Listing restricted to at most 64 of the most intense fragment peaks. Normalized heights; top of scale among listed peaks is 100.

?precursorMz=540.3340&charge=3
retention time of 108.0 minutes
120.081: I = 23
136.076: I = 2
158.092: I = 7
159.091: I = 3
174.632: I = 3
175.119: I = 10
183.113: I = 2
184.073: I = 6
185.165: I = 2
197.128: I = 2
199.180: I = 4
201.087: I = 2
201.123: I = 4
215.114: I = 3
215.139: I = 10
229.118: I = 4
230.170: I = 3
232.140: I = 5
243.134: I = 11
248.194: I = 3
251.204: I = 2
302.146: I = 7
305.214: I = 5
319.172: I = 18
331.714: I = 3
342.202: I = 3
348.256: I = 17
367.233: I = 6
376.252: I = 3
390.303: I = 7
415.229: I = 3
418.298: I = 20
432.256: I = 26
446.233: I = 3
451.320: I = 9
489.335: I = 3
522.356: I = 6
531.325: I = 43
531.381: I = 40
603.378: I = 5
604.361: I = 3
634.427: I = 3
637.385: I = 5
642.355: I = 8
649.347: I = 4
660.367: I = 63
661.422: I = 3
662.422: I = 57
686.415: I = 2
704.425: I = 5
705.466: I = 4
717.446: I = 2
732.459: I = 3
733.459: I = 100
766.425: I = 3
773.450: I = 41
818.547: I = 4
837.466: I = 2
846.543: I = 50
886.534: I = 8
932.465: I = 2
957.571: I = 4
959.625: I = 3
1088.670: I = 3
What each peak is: 175.119 -> y(1) +R; 232.140 -> y(2) +G; 319.172 -> y(3) +S; 432.256 -> y(4) +L; 531.325 -> y(5) +V; 660.367 -> y(6) +E; 773.450 -> y(7) +L; 886.534 -> y(8) +L; 957.571 -> y(9) +A; 418.298 -> b(1) +(tmtpro)-I; 531.381 -> b(2) +L; 662.422 -> b(3) +M; 733.459 -> b(4) +A; 846.543 -> b(5) +L; 959.625 -> b(6) +L; 1088.670 -> b(7) +E; 158.092 -> y(1)-17; 215.114 -> y(2)-17; 302.146 -> y(3)-17; 415.229 -> y(4)-17; 642.355 -> y(6)-18; 390.303 -> a(1); 634.427 -> a(3); 705.466 -> a(4); 818.547 -> a(5); 183.113 -> int LS-18; 201.123 -> int LS; 215.139 -> int LE-28; 229.118 -> int EV; 243.134 -> int LE; 342.202 -> int LEV; 305.214 -> tag ion
Best match: (tmtpro)-ILMALLEVLSGR [high, 99%]
Modified residues: a TMTpro tag on the N-terminus
Molecular formula: C67[13C]7H132N16[15N]2O19S
Matched intensity: 80%
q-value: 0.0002
Neutral mass: 1617.980 Da
Stretches of unproven order: none

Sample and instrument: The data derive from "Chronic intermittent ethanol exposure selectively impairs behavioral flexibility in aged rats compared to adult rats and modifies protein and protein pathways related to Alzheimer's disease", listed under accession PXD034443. Species of origin: Rattus norvegicus. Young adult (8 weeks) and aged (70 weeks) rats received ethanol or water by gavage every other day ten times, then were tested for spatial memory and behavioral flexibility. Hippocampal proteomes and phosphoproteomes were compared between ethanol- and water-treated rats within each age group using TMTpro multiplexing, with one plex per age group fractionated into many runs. Protein digestion was performed with trypsin. The mass spectrometer used for acquisition was Q Exactive HF.